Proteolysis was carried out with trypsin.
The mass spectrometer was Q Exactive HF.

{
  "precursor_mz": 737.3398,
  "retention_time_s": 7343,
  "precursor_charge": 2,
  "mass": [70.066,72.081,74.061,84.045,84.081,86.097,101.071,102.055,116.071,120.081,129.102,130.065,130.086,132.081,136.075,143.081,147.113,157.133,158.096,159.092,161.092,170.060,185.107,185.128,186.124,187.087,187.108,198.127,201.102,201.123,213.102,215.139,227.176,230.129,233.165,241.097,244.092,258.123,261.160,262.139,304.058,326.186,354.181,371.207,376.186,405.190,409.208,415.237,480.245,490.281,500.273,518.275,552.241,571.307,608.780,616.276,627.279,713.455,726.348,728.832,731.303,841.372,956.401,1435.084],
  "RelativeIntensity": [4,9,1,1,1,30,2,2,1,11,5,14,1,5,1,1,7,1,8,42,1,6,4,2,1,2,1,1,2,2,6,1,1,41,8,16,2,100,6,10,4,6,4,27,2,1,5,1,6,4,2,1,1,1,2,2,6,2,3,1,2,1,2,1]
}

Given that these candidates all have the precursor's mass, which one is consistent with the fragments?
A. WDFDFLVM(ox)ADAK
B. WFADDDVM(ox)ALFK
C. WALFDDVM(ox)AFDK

Option C. Series b and y, matched ions: 1 for A, 2 for B and 13 for C.

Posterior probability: 0.99
Peak annotations:
- immonium V, 72.081
- immonium K-NH3, 84.081
- immonium L/I, 86.097
- immonium F, 120.081
- y1-H2O, 129.102
- y1-NH3, 130.086
- y1, 147.113
- internal AL-CO, 157.133
- immonium W, 159.092
- internal AL, 185.128
- a2, 230.129
- internal LF-CO, 233.165
- b2, 258.123
- internal LF, 261.160
- y2, 262.139
- b3, 371.207
- internal LFD, 376.186
- y3, 409.208
- y4, 480.245
- a4, 490.281
- b4, 518.275
- y9++, 552.241
- y10++, 608.780
- y5, 627.279
- y6, 726.348
- p-NH3++, 728.832
- y7, 841.372
- y8, 956.401